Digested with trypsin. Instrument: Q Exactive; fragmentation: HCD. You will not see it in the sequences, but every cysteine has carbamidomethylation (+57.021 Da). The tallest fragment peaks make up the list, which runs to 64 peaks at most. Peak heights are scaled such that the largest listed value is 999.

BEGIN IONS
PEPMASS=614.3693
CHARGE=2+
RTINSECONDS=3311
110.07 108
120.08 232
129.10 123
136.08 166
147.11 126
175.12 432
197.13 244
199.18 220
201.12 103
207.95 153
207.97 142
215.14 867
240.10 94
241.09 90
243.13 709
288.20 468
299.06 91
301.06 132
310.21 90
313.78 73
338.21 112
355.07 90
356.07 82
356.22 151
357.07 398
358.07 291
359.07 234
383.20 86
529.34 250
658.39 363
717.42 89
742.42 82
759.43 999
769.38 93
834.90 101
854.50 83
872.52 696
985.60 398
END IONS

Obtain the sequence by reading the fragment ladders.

With a charge of 2+, the precursor at m/z 614.3693 amounts to 1226.724 Da as a neutral molecule.

The y ladder begins at 19.018 (water plus a proton) and is read from the C-terminus:
y1 175.12: +156.10 = R
y2 288.20: +113.08 = L/I
y4 529.34: +241.14 = a gap (could be L/I + Q, in either order)
y5 658.39: +129.05 = E
y6 759.43: +101.04 = T
y7 872.52: +113.09 = L/I
y8 985.60: +113.08 = L/I
MH+ minus the last y ion: 242.13 = a gap (could be E + L/I, or K + N, in either order)

Series: b; read from: N-terminus; start: a proton (1.007):
b2 243.13: +242.12 = a gap (could be E + L/I, or K + N, in either order)
b3 356.22: +113.09 = L/I

Result: {242.12}LLTE{241.14}LR, incomplete where a mass is shown. Leu and Ile weigh the same, so both are written L.

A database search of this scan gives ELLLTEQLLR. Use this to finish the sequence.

242.12 Da is EL, whose residues add up to 242.127.
241.14 Da is QL, whose residues add up to 241.143.
The whole peptide comes to 1226.723 Da, against 1226.724 measured.

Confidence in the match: near certain
Explained peaks:
| m/z | ion |
|---|---|
| 175.12 | y1 |
| 215.14 | a2 |
| 243.13 | b2 |
| 288.20 | y2 |
| 338.21 | b3-H2O |
| 356.22 | b3 |
| 529.34 | y4 |
| 658.39 | y5 |
| 759.43 | y6 |
| 854.50 | y7-H2O |
| 872.52 | y7 |
| 985.60 | y8 |